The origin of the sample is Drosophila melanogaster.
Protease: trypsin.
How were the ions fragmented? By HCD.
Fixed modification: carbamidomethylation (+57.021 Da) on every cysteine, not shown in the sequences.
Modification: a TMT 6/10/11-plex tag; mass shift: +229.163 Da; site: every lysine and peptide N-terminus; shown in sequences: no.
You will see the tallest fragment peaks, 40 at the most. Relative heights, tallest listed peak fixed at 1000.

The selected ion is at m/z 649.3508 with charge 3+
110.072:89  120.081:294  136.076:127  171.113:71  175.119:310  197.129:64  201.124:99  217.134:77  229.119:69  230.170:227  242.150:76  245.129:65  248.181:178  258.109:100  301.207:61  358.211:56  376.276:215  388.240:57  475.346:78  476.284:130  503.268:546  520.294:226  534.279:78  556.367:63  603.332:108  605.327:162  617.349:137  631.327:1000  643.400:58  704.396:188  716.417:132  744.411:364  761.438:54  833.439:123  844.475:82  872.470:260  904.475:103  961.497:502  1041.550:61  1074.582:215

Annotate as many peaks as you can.
175.12	y1+ +R
476.28	y4+ +TSL
605.33	y5+ +E
704.40	y6+ +V
833.44	y7+ +E
904.48	y8+ +A
961.50	y9+ +G
1074.58	y10+ +I
301.21	b1+ +A
388.24	b2+ +S
503.27	b3+ +D
631.33	b4+ +Q
744.41	b5+ +L
872.47	b6+ +Q
358.21	y3-NH3+
603.33	a4+
716.42	a5+
844.48	a6+
171.11	internal-IG
201.12	internal-SL
229.12	internal-EV
242.15	internal-QL
258.11	internal-GAE
230.17	whole tag

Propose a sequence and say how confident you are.
ASDQLQIGAEVETSLR
Confidence: 99%
Other contenders: none in contention

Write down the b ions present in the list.
b1, b2, b3, b4, b5 and b6.

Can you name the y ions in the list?
y1, y4, y5, y6, y7, y8, y9 and y10.